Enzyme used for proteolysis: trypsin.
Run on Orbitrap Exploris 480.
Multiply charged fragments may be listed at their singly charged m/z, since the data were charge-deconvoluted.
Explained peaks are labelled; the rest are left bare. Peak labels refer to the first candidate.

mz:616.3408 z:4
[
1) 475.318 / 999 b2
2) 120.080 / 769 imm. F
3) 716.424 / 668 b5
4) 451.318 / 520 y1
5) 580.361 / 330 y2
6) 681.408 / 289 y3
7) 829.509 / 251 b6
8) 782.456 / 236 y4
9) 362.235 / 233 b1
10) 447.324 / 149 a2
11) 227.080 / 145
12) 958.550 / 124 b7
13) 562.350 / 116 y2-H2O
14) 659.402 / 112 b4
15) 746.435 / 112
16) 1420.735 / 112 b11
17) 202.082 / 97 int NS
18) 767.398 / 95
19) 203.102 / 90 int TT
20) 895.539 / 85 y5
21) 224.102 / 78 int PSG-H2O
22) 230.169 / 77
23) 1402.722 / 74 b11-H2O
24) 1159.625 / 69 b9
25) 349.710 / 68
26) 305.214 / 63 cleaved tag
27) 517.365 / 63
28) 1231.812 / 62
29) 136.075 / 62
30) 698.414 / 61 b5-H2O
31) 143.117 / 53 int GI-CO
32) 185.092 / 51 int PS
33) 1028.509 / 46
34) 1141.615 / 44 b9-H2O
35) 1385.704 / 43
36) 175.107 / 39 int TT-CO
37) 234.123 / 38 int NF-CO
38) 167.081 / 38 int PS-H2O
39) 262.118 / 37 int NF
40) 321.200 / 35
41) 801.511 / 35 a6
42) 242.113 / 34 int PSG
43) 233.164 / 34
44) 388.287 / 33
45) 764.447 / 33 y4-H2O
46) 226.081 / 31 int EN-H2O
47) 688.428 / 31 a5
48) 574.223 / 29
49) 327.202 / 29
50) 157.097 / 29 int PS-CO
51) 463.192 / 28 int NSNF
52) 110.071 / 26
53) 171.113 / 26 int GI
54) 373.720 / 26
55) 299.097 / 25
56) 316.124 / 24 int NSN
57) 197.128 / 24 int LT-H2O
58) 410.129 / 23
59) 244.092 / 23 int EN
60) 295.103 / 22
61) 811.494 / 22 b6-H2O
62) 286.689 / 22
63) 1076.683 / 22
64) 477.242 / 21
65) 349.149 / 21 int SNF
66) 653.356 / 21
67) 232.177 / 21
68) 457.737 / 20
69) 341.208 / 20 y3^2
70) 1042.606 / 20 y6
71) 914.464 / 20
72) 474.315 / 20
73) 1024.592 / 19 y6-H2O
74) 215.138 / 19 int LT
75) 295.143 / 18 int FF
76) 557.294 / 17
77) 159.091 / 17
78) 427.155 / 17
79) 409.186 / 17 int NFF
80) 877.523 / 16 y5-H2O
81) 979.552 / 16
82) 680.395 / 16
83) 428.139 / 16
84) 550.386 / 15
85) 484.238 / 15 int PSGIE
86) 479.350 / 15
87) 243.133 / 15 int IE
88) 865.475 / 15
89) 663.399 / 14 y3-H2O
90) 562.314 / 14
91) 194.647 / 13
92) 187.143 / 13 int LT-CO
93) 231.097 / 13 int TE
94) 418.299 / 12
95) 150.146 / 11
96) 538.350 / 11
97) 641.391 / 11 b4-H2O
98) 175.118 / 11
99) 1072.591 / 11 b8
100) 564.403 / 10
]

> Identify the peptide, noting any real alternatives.
(+304.21)-GIPSGIENSNFFLTTEK(+304.21) (secure)

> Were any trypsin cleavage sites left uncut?
No missed sites.

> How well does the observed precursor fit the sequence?
Compared with the calculated m/z (616.3410), the error amounts to -0.4 ppm.

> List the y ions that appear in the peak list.
y1, y2, y3, y4, y5 and y6.